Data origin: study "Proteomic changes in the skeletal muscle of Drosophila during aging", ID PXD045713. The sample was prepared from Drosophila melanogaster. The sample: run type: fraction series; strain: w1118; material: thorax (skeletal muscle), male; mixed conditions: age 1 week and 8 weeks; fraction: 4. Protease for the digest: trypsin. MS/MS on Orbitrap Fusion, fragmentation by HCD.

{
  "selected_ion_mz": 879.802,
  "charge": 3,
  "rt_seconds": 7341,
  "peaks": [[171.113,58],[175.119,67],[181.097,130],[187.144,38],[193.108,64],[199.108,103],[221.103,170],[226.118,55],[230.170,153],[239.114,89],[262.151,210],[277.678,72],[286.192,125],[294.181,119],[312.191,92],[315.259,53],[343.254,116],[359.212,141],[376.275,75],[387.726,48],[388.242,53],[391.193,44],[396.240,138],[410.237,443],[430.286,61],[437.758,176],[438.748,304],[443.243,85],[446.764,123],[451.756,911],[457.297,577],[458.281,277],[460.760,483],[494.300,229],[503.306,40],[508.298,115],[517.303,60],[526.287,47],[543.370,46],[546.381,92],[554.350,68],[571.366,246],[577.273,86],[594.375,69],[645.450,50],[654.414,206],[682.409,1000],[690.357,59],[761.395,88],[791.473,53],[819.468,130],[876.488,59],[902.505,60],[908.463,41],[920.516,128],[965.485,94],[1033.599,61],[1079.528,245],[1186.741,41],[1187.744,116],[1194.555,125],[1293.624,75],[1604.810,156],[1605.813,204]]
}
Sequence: [TMT6plex]-INPQHTIPTLVDNGFALWESR, probability 50%; [TMT6plex]-LNPQHTIPTLVDNGFAIWESR, probability 50%
The I/L forms fit the peaks equally well.
Peak assignments for the leading candidate: 171.113 [internal PT-CO], 175.119 [y1], 181.097 [internal PT-H2O], 199.108 [internal PT], 221.103 [internal HT-H2O], 226.118 [internal PQ], 230.170 [whole tag], 239.114 [internal HT], 262.151 [y2], 294.181 [internal TIP-H2O], 312.191 [internal TIP], 315.259 [a1], 343.254 [b1], 391.193 [y3], 410.237 [b5²⁺], 451.756 [b6-H2O²⁺], 457.297 [b2], 460.760 [b6²⁺], 508.298 [b7-H2O²⁺], 517.303 [b7²⁺], 526.287 [internal PTLVD], 554.350 [b3], 577.273 [y4], 654.414 [a4], 682.409 [b4], 690.357 [y5], 761.395 [y6], 791.473 [a5], 819.468 [b5], 902.505 [b6-H2O], 908.463 [y7], 920.516 [b6], 965.485 [y8], 1033.599 [b7], 1079.528 [y9], 1194.555 [y10], 1293.624 [y11], 1604.810 [y14], 1605.813 [y14+i]